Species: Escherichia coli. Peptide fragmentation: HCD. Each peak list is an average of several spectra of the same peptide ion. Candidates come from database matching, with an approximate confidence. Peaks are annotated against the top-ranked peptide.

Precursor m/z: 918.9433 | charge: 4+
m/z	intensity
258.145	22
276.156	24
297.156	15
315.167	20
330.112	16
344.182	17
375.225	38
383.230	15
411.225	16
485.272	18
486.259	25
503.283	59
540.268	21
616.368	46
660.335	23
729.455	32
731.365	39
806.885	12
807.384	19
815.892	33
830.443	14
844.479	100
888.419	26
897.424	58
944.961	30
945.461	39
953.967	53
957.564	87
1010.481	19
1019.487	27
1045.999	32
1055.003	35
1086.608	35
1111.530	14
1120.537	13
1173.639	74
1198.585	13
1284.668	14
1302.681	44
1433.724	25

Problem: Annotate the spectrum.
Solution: 276.156 [y2 +EK], 375.225 [y3 +V], 503.283 [y4 +Q], 616.368 [y5 +L], 729.455 [y6 +L], 844.479 [y7 +D], 957.564 [y8 +I], 1086.608 [y9 +E], 1173.639 [y10 +S], 1302.681 [y11 +E], 1433.724 [y12 +M], 315.167 [b3 +QSV], 815.892 [b14++], 897.424 [b15++ +Y], 953.967 [b16++ +L], 1019.487 [b17++ +M], 1055.003 [b18++ +A], 258.145 [y2-H2O], 485.272 [y4-H2O], 486.259 [y4-NH3], 1284.668 [y11-H2O], 297.156 [b3-H2O], 411.225 [b4-NH3], 540.268 [b5-NH3], 806.885 [b14-H2O++], 807.384 [b14-NH3++], 888.419 [b15-H2O++], 944.961 [b16-H2O++], 945.461 [b16-NH3++], 1010.481 [b17-H2O++], 1045.999 [b18-H2O++], 1111.530 [b19-H2O++]

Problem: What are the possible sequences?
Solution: QSVLEMSDVNERLEYLMAMMESEIDLLQVEK (confidence 99%)

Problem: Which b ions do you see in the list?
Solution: b3, b14, b15, b16, b17 and b18.